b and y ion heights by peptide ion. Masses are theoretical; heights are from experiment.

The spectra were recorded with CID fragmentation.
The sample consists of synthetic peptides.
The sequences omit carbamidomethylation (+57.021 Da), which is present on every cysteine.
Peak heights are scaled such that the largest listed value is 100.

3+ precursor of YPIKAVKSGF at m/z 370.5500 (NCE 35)
166.086	2	y1
219.621	1	y4^2+
223.108	1	y2
251.655	1	b4^2+
261.123	2	b2
269.155	1	y5^2+
287.173	1	b5^2+
304.674	3	y6^2+
310.140	1	y3
336.708	1	b6^2+
368.721	1	y7^2+
374.207	1	b3
400.755	1	b7^2+
425.263	11	y8^2+
438.235	4	y4
444.271	1	b8^2+
472.782	2	b9^2+
473.790	100	y9^2+
502.302	2	b4
537.303	2	y5
573.340	1	b5
608.340	3	y6
672.408	1	b6
736.435	2	y7
800.503	1	b7
849.519	1	y8

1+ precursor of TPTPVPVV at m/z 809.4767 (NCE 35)
300.155	3	b3
314.207	55	y3
397.208	3	b4
413.276	4	y4
496.277	100	b5
510.329	57	y5
593.329	17	b6
611.376	21	y6
692.398	53	b7
708.429	3	y7

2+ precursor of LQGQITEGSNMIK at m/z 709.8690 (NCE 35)
242.150	17	b2
260.197	3	y2
299.171	6	b3
325.171	1	y6^2+
391.237	4	y3
427.230	12	b4
440.216	1	y8^2+
505.280	9	y4
540.314	18	b5
589.298	4	y11^2+
592.312	8	y5
641.362	6	b6
649.334	37	y6
653.327	18	y12^2+
770.404	10	b7
778.376	27	y7
827.426	3	b8
879.424	91	y8
914.458	3	b9
992.508	47	y9
1028.501	3	b10
1120.567	8	y10
1159.541	7	b11
1177.588	100	y11
1272.625	11	b12
1305.647	1	y12

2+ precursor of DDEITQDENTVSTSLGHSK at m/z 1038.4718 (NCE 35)
360.104	11	b3
371.204	3	y3
428.225	13	y4
458.248	2	y9^2+
473.188	8	b4
541.309	9	y5
565.794	1	y11^2+
574.235	7	b5
628.341	19	y6
630.315	1	y12^2+
687.828	1	y13^2+
702.294	4	b6
729.389	19	y7
751.858	4	y14^2+
802.382	39	y15^2+
816.421	100	y8
817.321	37	b7
858.924	10	y16^2+
915.489	37	y9
921.903	1	b17^2+
946.364	6	b8
965.419	2	b18^2+
980.958	29	y18^2+
1016.537	26	y10
1060.406	3	b9
1130.580	28	y11
1161.454	10	b10
1259.623	37	y12
1260.523	26	b11
1347.555	2	b12
1374.650	48	y13
1448.602	1	b13
1502.708	17	y14
1535.634	1	b14
1603.756	30	y15
1648.718	1	b15
1705.740	1	b16
1716.840	1	y16
1842.799	8	b17
1929.831	2	b18

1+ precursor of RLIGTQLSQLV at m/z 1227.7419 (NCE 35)
383.277	5	b3
440.298	4	b4
541.346	18	b5
559.345	2	y5
669.404	21	b6
687.404	3	y6
782.488	20	b7
788.451	2	y7
845.473	1	y8
869.520	34	b8
958.557	7	y9
997.579	56	b9
1071.641	4	y10
1110.663	100	b10

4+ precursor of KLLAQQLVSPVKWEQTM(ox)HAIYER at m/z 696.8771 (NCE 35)
234.116	1	y3^2+
242.186	3	b2
263.473	1	y6^3+
304.162	2	y2
312.485	1	y7^3+
326.177	2	y5^2+
346.168	1	y8^3+
355.270	3	b3
394.706	8	y6^2+
398.258	6	b7^2+
426.307	7	b4
447.792	3	b8^2+
467.225	10	y3
468.224	6	y7^2+
491.308	5	b9^2+
518.748	5	y8^2+
536.593	6	y12^3+
554.366	11	b5
569.615	3	y13^3+
580.309	27	y4
582.777	8	y9^2+
583.673	6	b15^3+
589.369	5	b11^2+
601.966	23	y14^3+
617.356	4	b16^3+
630.977	27	y15^3+
647.298	10	y10^2+
651.346	22	y5
653.416	14	b12^2+
664.000	23	y16^3+
666.368	14	b17^3+
682.425	32	b6
712.054	10	b18^3+
735.733	15	b19^3+
740.338	27	y11^2+
744.381	7	y18^3+
746.456	5	b13^2+
773.428	11	b20^3+
787.067	10	y19^3+
788.405	20	y6
795.509	20	b7
804.385	21	y12^2+
810.746	29	y20^3+
810.977	29	b14^2+
827.782	30	b21^3+
848.441	79	y21^3+
853.920	6	y13^2+
875.007	6	b15^2+
886.135	100	y22^3+
894.577	17	b8
902.446	45	y14^2+
925.530	5	b16^2+
935.440	5	y7
945.962	69	y15^2+
981.609	22	b9
995.496	33	y16^2+
999.048	7	b17^2+
1036.488	3	y8
1052.038	11	y17^2+
1067.578	1	b18^2+
1078.662	1	b10
1116.068	6	y18^2+
1159.638	2	b20^2+
1164.547	2	y9
1177.730	5	b11
1215.615	2	y20^2+
1293.589	1	y10
1305.691	1	b22^2+
1305.825	1	b12
1328.699	1	y22^2+
1479.669	1	y11
1491.905	1	b13
1803.885	1	y14

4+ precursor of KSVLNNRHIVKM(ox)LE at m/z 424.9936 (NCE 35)
148.060	5	y1
216.134	1	b2
261.145	1	y2
271.496	1	b7^3+
295.834	1	y7^3+
315.203	1	b3
317.182	2	b8^3+
318.175	1	y5^2+
328.690	1	b6^2+
347.867	1	y8^3+
354.877	2	b9^3+
374.717	10	y6^2+
385.882	1	y9^3+
387.900	6	b10^3+
406.741	2	b7^2+
408.180	2	y3
428.287	1	b4
430.598	1	b11^3+
443.247	1	y7^2+
461.591	2	y11^3+
475.270	18	b8^2+
479.610	1	b12^3+
494.613	9	y12^3+
521.297	1	y8^2+
523.624	100	y13^3+
531.812	4	b9^2+
536.275	12	y4
542.330	1	b5
578.319	1	y9^2+
581.346	2	b10^2+
635.340	10	y10^2+
635.343	10	y5
645.394	1	b11^2+
656.373	1	b6
691.882	5	y11^2+
741.417	1	y12^2+
748.427	1	y6
812.474	1	b7
885.486	1	y7

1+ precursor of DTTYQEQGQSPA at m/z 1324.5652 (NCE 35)
402.198	1	y4
459.220	1	y5
481.193	1	b4
587.278	4	y6
609.251	2	b5
716.321	3	y7
738.294	4	b6
844.380	3	y8
866.353	12	b7
923.374	8	b8
1007.443	3	y9
1051.433	30	b9
1108.491	2	y10
1138.465	100	b10
1209.538	1	y11
1235.517	2	b11